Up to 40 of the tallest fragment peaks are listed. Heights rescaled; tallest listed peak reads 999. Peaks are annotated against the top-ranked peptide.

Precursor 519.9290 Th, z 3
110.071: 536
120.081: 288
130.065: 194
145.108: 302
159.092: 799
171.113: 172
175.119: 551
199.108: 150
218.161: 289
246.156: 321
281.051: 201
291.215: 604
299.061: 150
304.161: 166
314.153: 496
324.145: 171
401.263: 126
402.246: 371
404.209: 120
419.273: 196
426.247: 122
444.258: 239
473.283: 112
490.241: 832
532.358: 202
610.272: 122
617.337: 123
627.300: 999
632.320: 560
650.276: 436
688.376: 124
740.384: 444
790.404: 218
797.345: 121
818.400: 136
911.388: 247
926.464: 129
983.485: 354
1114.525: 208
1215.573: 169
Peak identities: immonium H = 110.071, cleaved tag = 145.108, immonium W = 159.092, int PT-CO = 171.113, y1 = 175.119, int PT = 199.108, a1 = 218.161, b1 = 246.156, y2 = 304.161, y4++ = 314.153, int HW = 324.145, b3-H2O = 426.247, b3 = 444.258, y3 = 490.241, y4-NH3 = 610.272, y4 = 627.300, b5 = 632.320, y5 = 740.384, a6 = 790.404, b6 = 818.400, y6 = 926.464, y7 = 983.485, y8 = 1114.525, y9 = 1215.573
Call: (itraq4)-TPTMGWLHWER
Probability: 99%
Alternative assignments: nothing close
PTMs: an iTRAQ 4-plex tag on the N-terminus
Elemental formula: C69[13C]3H104N19[15N]O17S
Theoretical neutral mass: 1556.7680 Da
Precursor error: -1.8 ppm
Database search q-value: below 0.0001
Protein's organism: Mus musculus
Order not fixed by the main ion series: none

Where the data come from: Source organism: Mus musculus. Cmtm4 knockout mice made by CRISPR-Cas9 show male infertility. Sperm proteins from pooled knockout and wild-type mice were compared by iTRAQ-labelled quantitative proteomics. Sample conditions: material: sperm; itraq mix: Cmtm4 knockout and wild type. The digestion used trypsin. Source instrument: Q Exactive.